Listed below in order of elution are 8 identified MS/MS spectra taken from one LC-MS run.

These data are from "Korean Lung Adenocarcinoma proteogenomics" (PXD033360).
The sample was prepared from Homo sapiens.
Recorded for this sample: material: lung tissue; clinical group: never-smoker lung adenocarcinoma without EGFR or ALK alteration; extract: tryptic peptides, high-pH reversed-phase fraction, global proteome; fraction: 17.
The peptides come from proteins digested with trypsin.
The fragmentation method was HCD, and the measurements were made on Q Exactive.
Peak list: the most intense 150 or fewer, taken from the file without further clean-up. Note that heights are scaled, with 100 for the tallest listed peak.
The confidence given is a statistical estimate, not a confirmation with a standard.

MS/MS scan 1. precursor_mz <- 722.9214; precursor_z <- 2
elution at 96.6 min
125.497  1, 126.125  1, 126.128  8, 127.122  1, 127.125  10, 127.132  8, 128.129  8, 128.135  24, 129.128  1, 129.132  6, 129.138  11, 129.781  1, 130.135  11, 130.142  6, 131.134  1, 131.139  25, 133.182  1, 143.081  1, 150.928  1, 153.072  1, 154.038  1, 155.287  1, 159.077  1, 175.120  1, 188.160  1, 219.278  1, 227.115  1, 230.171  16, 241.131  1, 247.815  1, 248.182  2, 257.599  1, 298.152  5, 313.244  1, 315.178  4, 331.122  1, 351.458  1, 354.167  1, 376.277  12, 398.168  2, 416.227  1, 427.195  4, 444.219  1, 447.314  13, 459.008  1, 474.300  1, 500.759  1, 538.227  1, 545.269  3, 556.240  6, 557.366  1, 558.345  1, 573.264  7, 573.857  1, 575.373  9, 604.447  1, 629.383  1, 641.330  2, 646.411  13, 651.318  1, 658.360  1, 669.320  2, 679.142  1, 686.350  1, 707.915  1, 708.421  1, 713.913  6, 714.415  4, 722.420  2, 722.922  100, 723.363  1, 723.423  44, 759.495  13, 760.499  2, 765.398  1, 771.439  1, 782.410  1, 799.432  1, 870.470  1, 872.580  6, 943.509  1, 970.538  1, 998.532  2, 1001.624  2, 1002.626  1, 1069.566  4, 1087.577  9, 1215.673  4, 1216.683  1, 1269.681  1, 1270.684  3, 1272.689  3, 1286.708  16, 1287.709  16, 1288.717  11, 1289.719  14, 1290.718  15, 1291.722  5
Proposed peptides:
#1 ASREEILAQAK[TMT6plex], 99%
Molecular formula: C59[13C]4H110N17[15N]O20; Mass error: +2.4 ppm; Cleavages seen: 9 of 10; Protein: Myosin-9 (MYH9, P35579); Neutral mass: 1443.828 Da
Marked peaks:
- y(1), 376.277
- y(2), 447.314
- y(3), 575.373
- y(4), 646.411
- y(5), 759.495
- y(6), 872.580
- y(7), 1001.624
- b(2), 159.077
- b(3), 315.178
- b(4), 444.219
- b(5), 573.264
- b(6), 686.350
- b(7), 799.432
- b(8), 870.470
- b(9), 998.532
- b(10), 1069.566
- y(3)-H2O, 557.366
- y(3)-NH3, 558.345
- y(4)-NH3, 629.383
- b(3)-NH3, 298.152
- b(4)-NH3, 427.195
- b(5)-NH3, 556.240
- b(6)-NH3, 669.320
- b(7)-NH3, 782.410
- a(4), 416.227
- a(5), 545.269
- a(7), 771.439
- a(9), 970.538
- precursor-H2O^2, 713.913
- precursor^2, 722.922
- cleaved tag, 230.171
- reporter, 126.125
- reporter, 126.128
- reporter, 127.122
- reporter, 127.125
- reporter, 127.132
- reporter, 128.129
- reporter, 128.135
- reporter, 129.128
- reporter, 129.132
- reporter, 129.138
- reporter, 130.135
- reporter, 130.142
- reporter, 131.134
- reporter, 131.139
- precursor-H2O^2 isotope, 714.415
- precursor^2 isotope, 723.423
- y(5) isotope, 760.499
- y(7) isotope, 1002.626

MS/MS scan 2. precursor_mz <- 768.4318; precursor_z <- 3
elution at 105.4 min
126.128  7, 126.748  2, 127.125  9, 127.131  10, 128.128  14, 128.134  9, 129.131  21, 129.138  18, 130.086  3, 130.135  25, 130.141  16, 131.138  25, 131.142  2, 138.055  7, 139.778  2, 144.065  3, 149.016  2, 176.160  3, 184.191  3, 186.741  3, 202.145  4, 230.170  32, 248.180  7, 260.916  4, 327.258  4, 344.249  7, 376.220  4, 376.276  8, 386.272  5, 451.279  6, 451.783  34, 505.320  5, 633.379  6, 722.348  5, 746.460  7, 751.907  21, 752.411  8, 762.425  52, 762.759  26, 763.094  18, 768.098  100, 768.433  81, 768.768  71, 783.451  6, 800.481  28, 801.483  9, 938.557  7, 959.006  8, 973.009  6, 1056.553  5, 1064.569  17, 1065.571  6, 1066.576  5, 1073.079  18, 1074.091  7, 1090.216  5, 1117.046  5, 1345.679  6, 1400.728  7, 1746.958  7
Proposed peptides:
#1 [TMT6plex]-RLVSDGNINSDRIQEK[TMT6plex] via the M+1 peak, 90%
Molecular formula: C91[13C]8H170N28[15N]2O32; Cleavages seen: 7 of 15; Protein: Spectrin beta chain, non-erythrocytic 1 (SPTBN1, Q01082); Neutral mass: 2302.274 Da (M+1 peak)
Marked peaks:
- y(1), 376.276
- y(2), 505.320
- y(3), 633.379
- y(4), 746.460
- y(5)^2, 451.783
- y(11)^2, 751.907
- y(15)^2, 959.006
- b(1), 386.272
- b(5), 800.481
- b(11), 1400.728
- b(5)-NH3, 783.451
- precursor-NH3^3, 762.425
- precursor^3, 768.098
- cleaved tag, 230.170
- reporter, 126.128
- reporter, 127.125
- reporter, 127.131
- reporter, 128.128
- reporter, 128.134
- reporter, 129.131
- reporter, 129.138
- reporter, 130.135
- reporter, 130.141
- reporter, 131.138
- reporter, 131.142
- y(11)^2 isotope, 752.411
- precursor-NH3^3 isotope, 762.759
- precursor-NH3^3 2nd isotope, 763.094
- precursor^3 isotope, 768.433
- precursor^3 2nd isotope, 768.768
- b(5) isotope, 801.483

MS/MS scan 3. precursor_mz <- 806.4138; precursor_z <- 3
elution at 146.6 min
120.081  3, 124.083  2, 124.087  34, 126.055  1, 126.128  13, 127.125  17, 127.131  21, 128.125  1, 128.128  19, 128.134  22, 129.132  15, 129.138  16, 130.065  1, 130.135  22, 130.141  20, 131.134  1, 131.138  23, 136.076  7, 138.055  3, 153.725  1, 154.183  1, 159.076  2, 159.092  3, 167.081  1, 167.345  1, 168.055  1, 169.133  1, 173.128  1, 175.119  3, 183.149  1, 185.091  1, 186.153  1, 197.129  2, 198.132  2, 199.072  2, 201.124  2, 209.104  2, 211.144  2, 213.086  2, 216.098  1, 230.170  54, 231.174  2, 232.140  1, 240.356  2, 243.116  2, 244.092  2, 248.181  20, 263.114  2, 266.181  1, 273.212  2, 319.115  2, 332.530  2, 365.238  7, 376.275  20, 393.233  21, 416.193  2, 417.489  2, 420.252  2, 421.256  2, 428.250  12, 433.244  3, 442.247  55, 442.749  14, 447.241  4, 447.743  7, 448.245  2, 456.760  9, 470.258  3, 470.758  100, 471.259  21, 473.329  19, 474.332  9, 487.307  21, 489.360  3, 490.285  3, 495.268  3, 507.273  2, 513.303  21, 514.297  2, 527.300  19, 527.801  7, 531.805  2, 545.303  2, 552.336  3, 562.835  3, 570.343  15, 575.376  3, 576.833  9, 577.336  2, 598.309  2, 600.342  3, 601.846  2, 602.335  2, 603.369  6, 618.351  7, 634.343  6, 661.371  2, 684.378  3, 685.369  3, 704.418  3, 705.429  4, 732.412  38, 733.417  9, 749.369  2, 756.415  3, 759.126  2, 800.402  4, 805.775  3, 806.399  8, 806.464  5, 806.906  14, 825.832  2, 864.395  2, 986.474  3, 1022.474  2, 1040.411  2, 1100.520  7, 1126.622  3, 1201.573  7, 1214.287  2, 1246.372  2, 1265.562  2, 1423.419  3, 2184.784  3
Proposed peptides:
#1 [TMT6plex]-YPIEHGIITNWDDM[Oxidation]E[Dehydrated]K[TMT6plex], 90%
Molecular formula: C104[13C]8H167N23[15N]2O32S; Mass error: +2.4 ppm; Cleavages seen: 11 of 15; Neutral mass: 2416.220 Da
Marked peaks:
- y(1), 376.275
- y(2), 487.307
- y(3), 634.343
- y(4), 749.369
- y(5), 864.395
- y(8), 1265.562
- b(1), 393.233
- b(2), 490.285
- b(3), 603.369
- b(4), 732.412
- b(8)^2, 576.833
- b(10)^2, 684.378
- y(3)-CH4SO, 570.343
- y(4)-CH4SO, 685.369
- y(6)-CH4SO, 986.474
- y(7)-CH4SO, 1100.520
- y(8)-CH4SO, 1201.573
- b(9)-H2O^2, 618.351
- a(1), 365.238
- a(3), 575.376
- a(4), 704.418
- precursor-H2O^3, 800.402
- internal HGII, 421.256
- Imm-Y, 136.076
- Imm-W, 159.092
- cleaved tag, 230.170
- reporter, 126.128
- reporter, 127.125
- reporter, 127.131
- reporter, 128.125
- reporter, 128.128
- reporter, 128.134
- reporter, 129.132
- reporter, 129.138
- reporter, 130.135
- reporter, 130.141
- reporter, 131.134
- reporter, 131.138
- cleaved tag isotope, 231.174
- b(8)^2 isotope, 577.336
- b(4) isotope, 733.417

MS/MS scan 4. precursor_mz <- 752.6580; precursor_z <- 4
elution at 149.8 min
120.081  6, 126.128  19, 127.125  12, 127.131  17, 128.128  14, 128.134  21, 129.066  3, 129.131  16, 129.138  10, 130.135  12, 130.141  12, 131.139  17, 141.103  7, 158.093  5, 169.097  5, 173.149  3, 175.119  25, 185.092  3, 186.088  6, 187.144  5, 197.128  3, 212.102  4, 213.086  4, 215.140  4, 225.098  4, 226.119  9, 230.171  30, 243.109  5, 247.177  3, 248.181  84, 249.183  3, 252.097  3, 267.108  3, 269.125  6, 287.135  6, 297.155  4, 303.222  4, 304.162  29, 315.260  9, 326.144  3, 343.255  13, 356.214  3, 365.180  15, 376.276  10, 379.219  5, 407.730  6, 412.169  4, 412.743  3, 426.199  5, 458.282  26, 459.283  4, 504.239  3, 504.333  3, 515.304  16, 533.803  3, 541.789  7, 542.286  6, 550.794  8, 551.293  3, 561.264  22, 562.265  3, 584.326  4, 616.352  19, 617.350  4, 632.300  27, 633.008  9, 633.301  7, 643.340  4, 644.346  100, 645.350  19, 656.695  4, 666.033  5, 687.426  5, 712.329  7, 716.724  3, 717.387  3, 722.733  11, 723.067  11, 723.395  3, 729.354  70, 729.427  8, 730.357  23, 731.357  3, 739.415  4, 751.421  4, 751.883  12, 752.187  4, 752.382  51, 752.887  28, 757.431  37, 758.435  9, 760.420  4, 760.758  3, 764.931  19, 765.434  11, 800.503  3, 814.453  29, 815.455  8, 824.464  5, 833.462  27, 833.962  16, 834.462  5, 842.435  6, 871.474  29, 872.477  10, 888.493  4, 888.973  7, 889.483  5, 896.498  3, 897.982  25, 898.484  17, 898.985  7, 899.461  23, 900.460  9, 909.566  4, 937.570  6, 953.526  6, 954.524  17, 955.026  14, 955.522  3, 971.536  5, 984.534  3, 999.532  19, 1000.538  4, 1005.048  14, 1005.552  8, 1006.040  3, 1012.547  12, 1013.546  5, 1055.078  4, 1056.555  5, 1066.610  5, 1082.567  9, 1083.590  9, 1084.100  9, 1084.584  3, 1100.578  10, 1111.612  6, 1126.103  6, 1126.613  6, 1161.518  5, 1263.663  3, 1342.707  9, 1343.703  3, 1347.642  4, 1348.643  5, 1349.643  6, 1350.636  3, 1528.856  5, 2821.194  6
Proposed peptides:
#1 [TMT6plex]-LDGELGGQTLEHSTVLGLPAGAEERAR via the M+2 peak, 90%
Molecular formula: C125[13C]4H214N37[15N]O44; Cleavages seen: 11 of 26; Protein: Gamma-tubulin complex component 2 (TUBGCP2, Q9BSJ2); Neutral mass: 3006.603 Da (M+2 peak)
Marked peaks:
- y(1), 175.119
- b(1), 343.255
- b(2), 458.282
- b(3), 515.304
- b(4), 644.346
- b(5), 757.431
- b(6), 814.453
- b(7), 871.474
- b(8), 999.532
- b(9), 1100.578
- b(11), 1342.707
- y(1)-NH3, 158.093
- b(5)-H2O, 739.415
- b(9)-H2O, 1082.567
- a(1), 315.260
- a(4), 616.352
- a(8), 971.536
- internal PAG, 226.119
- internal GGQ, 243.109
- internal GQT-H2O, 269.125
- internal GQT, 287.135
- internal PAGA, 297.155
- internal HST, 326.144
- internal PAGAE, 426.199
- cleaved tag, 230.171
- reporter, 126.128
- reporter, 127.125
- reporter, 127.131
- reporter, 128.128
- reporter, 128.134
- reporter, 129.131
- reporter, 129.138
- reporter, 130.135
- reporter, 130.141
- reporter, 131.139
- b(2) isotope, 459.283
- a(4) isotope, 617.350
- b(4) isotope, 645.350
- b(5) isotope, 758.435
- b(6) isotope, 815.455
- b(7) isotope, 872.477
- b(8) isotope, 1000.538
- b(11) isotope, 1343.703

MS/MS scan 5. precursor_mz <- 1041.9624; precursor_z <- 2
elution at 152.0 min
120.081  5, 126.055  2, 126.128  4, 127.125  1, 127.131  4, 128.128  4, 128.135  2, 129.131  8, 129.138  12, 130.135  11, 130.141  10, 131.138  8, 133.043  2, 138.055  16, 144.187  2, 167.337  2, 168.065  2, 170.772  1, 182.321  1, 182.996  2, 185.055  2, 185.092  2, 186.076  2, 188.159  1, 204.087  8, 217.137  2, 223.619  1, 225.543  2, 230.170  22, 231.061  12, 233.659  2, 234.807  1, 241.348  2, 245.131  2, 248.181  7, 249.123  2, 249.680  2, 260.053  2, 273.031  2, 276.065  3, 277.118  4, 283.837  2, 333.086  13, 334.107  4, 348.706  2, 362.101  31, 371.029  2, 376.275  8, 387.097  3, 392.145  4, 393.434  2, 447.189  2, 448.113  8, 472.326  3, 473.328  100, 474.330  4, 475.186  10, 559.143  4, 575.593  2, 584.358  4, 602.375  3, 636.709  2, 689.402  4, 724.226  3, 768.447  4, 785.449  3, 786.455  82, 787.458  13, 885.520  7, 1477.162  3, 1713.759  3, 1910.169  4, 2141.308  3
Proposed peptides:
#1 DDMIFEDC[Carbamidomethyl]GDVPSEPK[TMT6plex], 99%
Molecular formula: C85[13C]4H136N19[15N]O33S2; Mass error: -1.1 ppm; Cleavages seen: 9 of 15; Protein: Sodium/potassium-transporting ATPase subunit beta-1 (ATP1B1, P05026); Neutral mass: 2081.910 Da
Marked peaks:
- y(1), 376.275
- y(2), 473.328
- y(3), 602.375
- y(4), 689.402
- y(5), 786.455
- y(6), 885.520
- b(2), 231.061
- b(3), 362.101
- b(4), 475.186
- y(3)-H2O, 584.358
- y(5)-H2O, 768.447
- a(3), 334.107
- a(4), 447.189
- internal PS, 185.092
- internal MI-CO, 217.137
- internal MI, 245.131
- internal FE-CO, 249.123
- internal DC[Carbamidomethyl], 276.065
- internal FE, 277.118
- internal DC[Carbamidomethyl]G, 333.086
- internal FED, 392.145
- internal DC[Carbamidomethyl]GD, 448.113
- Imm-F, 120.081
- Imm-C(cam), 133.043
- cleaved tag, 230.170
- reporter, 126.128
- reporter, 127.125
- reporter, 127.131
- reporter, 128.128
- reporter, 128.135
- reporter, 129.131
- reporter, 129.138
- reporter, 130.135
- reporter, 130.141
- reporter, 131.138
- y(2) isotope, 474.330
- y(5) isotope, 787.458

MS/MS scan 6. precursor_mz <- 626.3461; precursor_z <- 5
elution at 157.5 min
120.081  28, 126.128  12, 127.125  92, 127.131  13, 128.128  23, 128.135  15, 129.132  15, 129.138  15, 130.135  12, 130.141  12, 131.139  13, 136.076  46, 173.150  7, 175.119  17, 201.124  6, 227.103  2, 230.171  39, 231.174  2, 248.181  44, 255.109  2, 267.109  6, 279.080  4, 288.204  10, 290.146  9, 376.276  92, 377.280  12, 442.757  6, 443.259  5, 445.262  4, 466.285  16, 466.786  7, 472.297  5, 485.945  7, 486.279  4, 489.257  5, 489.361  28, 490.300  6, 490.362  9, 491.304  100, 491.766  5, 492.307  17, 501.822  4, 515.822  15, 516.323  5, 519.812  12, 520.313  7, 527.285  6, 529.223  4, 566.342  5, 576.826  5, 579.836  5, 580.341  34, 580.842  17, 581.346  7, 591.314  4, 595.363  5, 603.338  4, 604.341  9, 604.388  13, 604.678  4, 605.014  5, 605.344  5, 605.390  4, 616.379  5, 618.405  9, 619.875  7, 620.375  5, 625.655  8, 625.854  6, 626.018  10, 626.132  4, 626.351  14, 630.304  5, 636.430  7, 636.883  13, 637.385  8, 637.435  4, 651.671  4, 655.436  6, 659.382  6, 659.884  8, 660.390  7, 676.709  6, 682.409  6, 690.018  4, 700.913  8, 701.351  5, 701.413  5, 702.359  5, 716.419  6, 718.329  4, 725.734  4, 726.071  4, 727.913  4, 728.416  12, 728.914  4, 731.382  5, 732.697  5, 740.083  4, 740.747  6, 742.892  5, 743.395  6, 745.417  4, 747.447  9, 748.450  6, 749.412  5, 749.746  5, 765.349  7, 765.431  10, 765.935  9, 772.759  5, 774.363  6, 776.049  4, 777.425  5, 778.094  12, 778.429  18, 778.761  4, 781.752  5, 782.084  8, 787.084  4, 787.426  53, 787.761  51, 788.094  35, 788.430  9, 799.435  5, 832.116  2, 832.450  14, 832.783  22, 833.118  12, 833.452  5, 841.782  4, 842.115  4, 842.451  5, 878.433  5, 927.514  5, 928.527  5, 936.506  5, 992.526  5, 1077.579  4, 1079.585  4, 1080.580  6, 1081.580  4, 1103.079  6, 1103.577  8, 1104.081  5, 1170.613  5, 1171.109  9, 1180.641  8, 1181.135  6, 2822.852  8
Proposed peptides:
#1 [TMT6plex]-TNEK[TMT6plex]VELQELNDRFANYIDK[TMT6plex] via the M+1 peak, 99%
Molecular formula: C130[13C]12H227N32[15N]3O43; Cleavages seen: 16 of 19; Protein: Vimentin (VIM, P08670); Neutral mass: 3126.694 Da (M+1 peak)
Marked peaks:
- y(1), 376.276
- y(2), 491.304
- y(3), 604.388
- y(10)^2, 742.892
- y(11)^2, 799.435
- b(2), 445.262
- b(4)^2, 466.285
- b(5)^2, 515.822
- b(6)^2, 580.341
- b(7)^2, 636.883
- b(8)^2, 700.913
- b(9)^2, 765.431
- b(12)^2, 936.506
- b(13)^3, 676.709
- b(14)^3, 725.734
- b(15)^3, 749.412
- b(16)^2, 1180.641
- b(16)^3, 787.426
- b(17)^3, 841.782
- b(12)-H2O^2, 927.514
- b(14)-NH3^2, 1079.585
- internal RFAN, 489.257
- Imm-F, 120.081
- Imm-Y, 136.076
- cleaved tag, 230.171
- reporter, 126.128
- reporter, 127.125
- reporter, 127.131
- reporter, 128.128
- reporter, 128.135
- reporter, 129.132
- reporter, 129.138
- reporter, 130.135
- reporter, 130.141
- reporter, 131.139
- cleaved tag isotope, 231.174
- y(1) isotope, 377.280
- b(4)^2 isotope, 466.786
- y(2) isotope, 492.307
- b(5)^2 isotope, 516.323
- b(6)^2 isotope, 580.842
- b(6)^2 2nd isotope, 581.346
- b(7)^2 isotope, 637.385
- b(8)^2 isotope, 701.413
- b(14)^3 isotope, 726.071
- y(10)^2 isotope, 743.395
- b(15)^3 isotope, 749.746
- b(9)^2 isotope, 765.935
- b(16)^3 isotope, 787.761
- b(16)^3 2nd isotope, 788.094
- b(16)^3 3rd isotope, 788.430
- b(17)^3 isotope, 842.115
- b(17)^3 2nd isotope, 842.451
- b(16)^2 isotope, 1181.135

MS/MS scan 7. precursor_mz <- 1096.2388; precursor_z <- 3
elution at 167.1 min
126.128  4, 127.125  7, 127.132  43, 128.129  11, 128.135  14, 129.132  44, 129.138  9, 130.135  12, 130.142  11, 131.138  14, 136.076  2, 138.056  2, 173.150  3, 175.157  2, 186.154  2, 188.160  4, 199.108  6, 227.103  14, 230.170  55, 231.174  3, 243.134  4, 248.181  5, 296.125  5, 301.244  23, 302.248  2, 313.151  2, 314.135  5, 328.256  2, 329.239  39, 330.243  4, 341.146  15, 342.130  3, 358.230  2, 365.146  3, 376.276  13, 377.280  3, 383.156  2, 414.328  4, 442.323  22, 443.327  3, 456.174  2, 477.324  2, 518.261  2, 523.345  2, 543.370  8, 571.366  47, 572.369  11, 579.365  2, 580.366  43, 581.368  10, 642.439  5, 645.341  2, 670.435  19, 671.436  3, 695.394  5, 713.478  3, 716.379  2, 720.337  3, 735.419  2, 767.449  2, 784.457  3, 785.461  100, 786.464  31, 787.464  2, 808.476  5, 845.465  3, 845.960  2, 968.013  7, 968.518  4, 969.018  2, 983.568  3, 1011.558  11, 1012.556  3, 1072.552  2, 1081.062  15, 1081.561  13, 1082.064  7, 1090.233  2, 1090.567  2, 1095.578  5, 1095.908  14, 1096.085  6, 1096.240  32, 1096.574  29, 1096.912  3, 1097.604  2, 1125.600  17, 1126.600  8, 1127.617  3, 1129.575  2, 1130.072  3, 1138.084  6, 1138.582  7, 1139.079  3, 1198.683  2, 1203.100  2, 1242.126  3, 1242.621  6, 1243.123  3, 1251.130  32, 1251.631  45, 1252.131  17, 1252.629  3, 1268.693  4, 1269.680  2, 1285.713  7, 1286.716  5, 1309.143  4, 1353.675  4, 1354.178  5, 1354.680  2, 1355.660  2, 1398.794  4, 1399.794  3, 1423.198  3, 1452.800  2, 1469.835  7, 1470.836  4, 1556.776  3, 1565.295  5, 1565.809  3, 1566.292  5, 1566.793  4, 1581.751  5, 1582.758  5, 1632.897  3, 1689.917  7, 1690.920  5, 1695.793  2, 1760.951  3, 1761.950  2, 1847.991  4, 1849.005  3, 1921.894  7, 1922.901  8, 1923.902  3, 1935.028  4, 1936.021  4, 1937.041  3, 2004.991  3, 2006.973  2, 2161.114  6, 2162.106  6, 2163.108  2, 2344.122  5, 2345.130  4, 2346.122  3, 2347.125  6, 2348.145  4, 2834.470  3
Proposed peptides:
#1 [TMT6plex]-VLEVDPENPESSAGYAISAYRLDGFK[TMT6plex] via the M+1 peak, 99%
Molecular formula: C142[13C]8H231N33[15N]2O47; Cleavages seen: 21 of 25; Protein: Antiviral innate immune response effector IFIT1 (IFIT1, P09914); Neutral mass: 3285.695 Da (M+1 peak)
Marked peaks:
- y(1), 376.276
- y(2), 523.345
- y(3), 580.366
- y(4), 695.394
- y(5), 808.476
- y(8), 1198.683
- y(9), 1285.713
- y(10), 1398.794
- y(11), 1469.835
- y(11)^2, 735.419
- y(12), 1632.897
- y(13), 1689.917
- y(13)^2, 845.465
- y(14), 1760.951
- y(15), 1847.991
- y(16), 1935.028
- y(16)^2, 968.013
- y(18), 2161.114
- y(18)^2, 1081.062
- y(19)^2, 1138.084
- y(21)^2, 1251.130
- b(1), 329.239
- b(2), 442.323
- b(3), 571.366
- b(4), 670.435
- b(5), 785.461
- b(7), 1011.558
- b(8), 1125.600
- b(23)^2, 1353.675
- y(9)-NH3, 1268.693
- y(11)-NH3, 1452.800
- y(18)-NH3^2, 1072.552
- y(19)-NH3^2, 1129.575
- y(21)-H2O^2, 1242.126
- y(21)-NH3^2, 1242.621
- b(5)-H2O, 767.449
- a(1), 301.244
- a(2), 414.328
- a(3), 543.370
- a(4), 642.439
- a(7), 983.568
- a(8), 1097.604
- precursor^3, 1095.908
- internal PE-CO, 199.108
- internal PE, 227.103
- internal LE, 243.134
- internal PES-H2O, 296.125
- internal PES, 314.135
- internal PEN, 341.146
- internal DPE, 342.130
- internal DPEN, 456.174
- Imm-Y, 136.076
- cleaved tag, 230.170
- reporter, 126.128
- reporter, 127.125
- reporter, 127.132
- reporter, 128.129
- reporter, 128.135
- reporter, 129.132
- reporter, 129.138
- reporter, 130.135
- reporter, 130.142
- reporter, 131.138
- cleaved tag isotope, 231.174
- a(1) isotope, 302.248
- b(1) isotope, 330.243
- y(1) isotope, 377.280
- b(2) isotope, 443.327
- b(3) isotope, 572.369
- y(3) isotope, 581.368
- b(4) isotope, 671.436
- b(5) isotope, 786.464
- b(5) 2nd isotope, 787.464
- y(13)^2 isotope, 845.960
- y(16)^2 isotope, 968.518
- y(16)^2 2nd isotope, 969.018
- b(7) isotope, 1012.556
- y(18)^2 isotope, 1081.561
- y(18)^2 2nd isotope, 1082.064
- precursor^3 isotope, 1096.240
- precursor^3 2nd isotope, 1096.574
- precursor^3 3rd isotope, 1096.912
- b(8) isotope, 1126.600
- y(19)-NH3^2 isotope, 1130.072
- y(19)^2 isotope, 1138.582
- y(19)^2 2nd isotope, 1139.079
- y(21)-NH3^2 isotope, 1243.123
- y(21)^2 isotope, 1251.631
- y(21)^2 2nd isotope, 1252.131
- y(21)^2 3rd isotope, 1252.629
- y(9) isotope, 1286.716
- b(23)^2 isotope, 1354.178
- b(23)^2 2nd isotope, 1354.680
- y(10) isotope, 1399.794
- y(11) isotope, 1470.836
- y(13) isotope, 1690.920
- y(14) isotope, 1761.950
- y(15) isotope, 1849.005
- y(16) isotope, 1936.021
- y(16) 2nd isotope, 1937.041
- y(18) isotope, 2162.106
- y(18) 2nd isotope, 2163.108

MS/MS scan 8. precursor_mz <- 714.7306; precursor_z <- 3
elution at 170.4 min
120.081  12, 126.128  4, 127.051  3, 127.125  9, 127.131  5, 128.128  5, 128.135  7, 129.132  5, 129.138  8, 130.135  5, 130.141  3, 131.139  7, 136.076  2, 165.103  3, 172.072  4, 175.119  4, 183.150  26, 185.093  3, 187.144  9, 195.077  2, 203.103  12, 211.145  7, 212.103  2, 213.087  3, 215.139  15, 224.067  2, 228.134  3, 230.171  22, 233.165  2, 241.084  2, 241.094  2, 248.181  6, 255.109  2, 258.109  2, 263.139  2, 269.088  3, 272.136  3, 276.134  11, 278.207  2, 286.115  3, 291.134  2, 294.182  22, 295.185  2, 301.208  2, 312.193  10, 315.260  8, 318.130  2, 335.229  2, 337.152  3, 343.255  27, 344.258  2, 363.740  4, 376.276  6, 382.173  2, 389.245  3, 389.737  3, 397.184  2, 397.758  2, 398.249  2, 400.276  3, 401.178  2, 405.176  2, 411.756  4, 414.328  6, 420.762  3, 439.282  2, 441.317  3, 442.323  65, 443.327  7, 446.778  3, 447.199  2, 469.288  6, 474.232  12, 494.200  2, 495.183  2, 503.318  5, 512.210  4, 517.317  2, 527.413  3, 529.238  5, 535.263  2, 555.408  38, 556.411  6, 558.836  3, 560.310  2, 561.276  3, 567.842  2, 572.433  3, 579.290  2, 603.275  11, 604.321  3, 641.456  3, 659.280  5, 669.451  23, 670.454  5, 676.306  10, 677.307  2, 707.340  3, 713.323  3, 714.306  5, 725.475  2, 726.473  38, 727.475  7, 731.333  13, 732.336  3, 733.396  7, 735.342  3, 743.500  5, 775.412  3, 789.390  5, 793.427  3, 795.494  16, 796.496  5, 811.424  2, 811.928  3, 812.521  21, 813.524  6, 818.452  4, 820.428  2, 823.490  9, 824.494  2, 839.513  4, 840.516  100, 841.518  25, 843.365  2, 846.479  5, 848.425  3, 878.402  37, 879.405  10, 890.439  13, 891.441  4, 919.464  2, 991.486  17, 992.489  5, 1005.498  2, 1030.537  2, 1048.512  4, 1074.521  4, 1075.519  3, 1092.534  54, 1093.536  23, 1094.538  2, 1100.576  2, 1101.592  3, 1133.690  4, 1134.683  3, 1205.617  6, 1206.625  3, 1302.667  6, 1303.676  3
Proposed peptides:
#1 [TMT6plex]-LVINGNPITIFQERDPS, 99%
Molecular formula: C93[13C]4H157N24[15N]O29; Mass error: +0.8 ppm; Cleavages seen: 15 of 16; Protein: Glyceraldehyde-3-phosphate dehydrogenase (GAPDH, P04406); Neutral mass: 2141.170 Da; Cleavage: one end was not made by the enzyme
Marked peaks:
- y(2), 203.103
- y(3), 318.130
- y(4), 474.232
- y(5), 603.275
- y(6), 731.333
- y(7), 878.402
- y(8), 991.486
- y(9), 1092.534
- y(10), 1205.617
- y(11), 1302.667
- b(1), 343.255
- b(2), 442.323
- b(3), 555.408
- b(4), 669.451
- b(5), 726.473
- b(6), 840.516
- y(2)-H2O, 185.093
- y(9)-H2O, 1074.521
- b(6)-NH3, 823.490
- b(9)-H2O, 1133.690
- a(1), 315.260
- a(2), 414.328
- a(3), 527.413
- a(4), 641.456
- a(6), 812.521
- internal NG, 172.072
- internal PI-CO, 183.150
- internal IT-CO, 187.144
- internal PI, 211.145
- internal NP, 212.103
- internal DP, 213.087
- internal IT, 215.139
- internal IN, 228.134
- internal QE, 258.109
- internal RD, 272.136
- internal FQ, 276.134
- internal NGN, 286.115
- internal PIT-H2O, 294.182
- internal PIT, 312.193
- internal ERD, 401.178
- internal FQE, 405.176
- internal QERD, 529.238
- internal FQER, 561.276
- Imm-F, 120.081
- cleaved tag, 230.171
- reporter, 126.128
- reporter, 127.125
- reporter, 127.131
- reporter, 128.128
- reporter, 128.135
- reporter, 129.132
- reporter, 129.138
- reporter, 130.135
- reporter, 130.141
- reporter, 131.139
- internal PIT-H2O isotope, 295.185
- b(1) isotope, 344.258
- b(2) isotope, 443.327
- b(3) isotope, 556.411
- b(4) isotope, 670.454
- b(5) isotope, 727.475
- y(6) isotope, 732.336
- a(6) isotope, 813.524
- b(6)-NH3 isotope, 824.494
- b(6) isotope, 841.518
- y(7) isotope, 879.405
- y(8) isotope, 992.489
- y(9)-H2O isotope, 1075.519
- y(9) isotope, 1093.536
- y(9) 2nd isotope, 1094.538
- y(10) isotope, 1206.625
- y(11) isotope, 1303.676